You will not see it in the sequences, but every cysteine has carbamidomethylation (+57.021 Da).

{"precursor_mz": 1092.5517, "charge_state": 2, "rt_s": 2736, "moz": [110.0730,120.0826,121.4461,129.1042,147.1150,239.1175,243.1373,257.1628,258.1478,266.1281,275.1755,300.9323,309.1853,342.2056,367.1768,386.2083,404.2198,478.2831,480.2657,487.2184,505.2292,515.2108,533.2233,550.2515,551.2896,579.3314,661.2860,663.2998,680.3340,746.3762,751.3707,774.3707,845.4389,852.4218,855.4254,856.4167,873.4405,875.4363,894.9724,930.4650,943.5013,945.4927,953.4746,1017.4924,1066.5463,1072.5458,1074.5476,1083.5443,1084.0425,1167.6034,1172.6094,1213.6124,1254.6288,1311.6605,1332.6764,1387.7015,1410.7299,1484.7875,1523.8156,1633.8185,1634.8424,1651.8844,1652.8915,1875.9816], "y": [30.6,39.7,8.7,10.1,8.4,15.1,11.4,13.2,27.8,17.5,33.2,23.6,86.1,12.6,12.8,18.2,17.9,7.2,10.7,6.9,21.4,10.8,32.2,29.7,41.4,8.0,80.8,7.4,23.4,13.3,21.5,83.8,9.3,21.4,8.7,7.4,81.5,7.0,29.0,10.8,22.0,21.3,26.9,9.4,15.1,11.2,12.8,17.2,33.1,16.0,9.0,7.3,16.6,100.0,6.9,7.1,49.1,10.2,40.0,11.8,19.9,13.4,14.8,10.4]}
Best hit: MYTHQLVGSTLTTAEFEQK, 99%
Error: +14.6 ppm
Cleavages seen: 17 of 18
Protein: Insulinase family protein (CKN69_12495, A0A5F0MDD5)
Protein positions: 372-390
Protein's organism: Carnobacterium divergens
Observed mass: 2183.089 Da
Residues the ladder does not order: M1-Y2
Ions assigned: 110.0730 imm(H), 120.0826 imm(F), 129.1042 y1-H2O, 147.1150 y1, 239.1175 int(TH), 257.1628 y2-H2O, 258.1478 y2-NH3, 266.1281 int(HQ), 275.1755 y2, 367.1768 int(THQ), 386.2083 y3-H2O, 404.2198 y3, 478.2831 int(HQLV), 480.2657 int(THQL), 505.2292 a4, 515.2108 b4-H2O, 533.2233 b4, 551.2896 y4, 661.2860 b5, 680.3340 y5, 746.3762 a6, 751.3707 y6, 774.3707 b6, 852.4218 y7, 855.4254 b7-H2O, 856.4167 b7-NH3, 873.4405 b7, 894.9724 y16^2+, 930.4650 b8, 945.4927 y17^2+, 953.4746 y8, 1017.4924 b9, 1066.5463 y9, 1083.5443 p-H2O^2+, 1084.0425 p-NH3^2+, 1167.6034 y10, 1213.6124 b11-H2O, 1254.6288 y11, 1311.6605 y12, 1332.6764 b12, 1410.7299 y13, 1523.8156 y14, 1633.8185 b15, 1634.8424 y15-NH3, 1651.8844 y15, 1652.8915 y15 iso1

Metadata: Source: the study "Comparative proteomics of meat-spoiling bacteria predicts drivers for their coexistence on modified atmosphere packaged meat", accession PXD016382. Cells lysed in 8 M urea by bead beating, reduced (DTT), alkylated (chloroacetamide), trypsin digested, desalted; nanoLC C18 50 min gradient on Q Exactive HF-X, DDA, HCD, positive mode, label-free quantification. Experimental condition: material: bacterial cells; medium: meat simulation medium; time: exponential growth phase. Enzyme used for proteolysis: trypsin. Fragmentation was carried out by HCD, with Q Exactive HF-X as the instrument.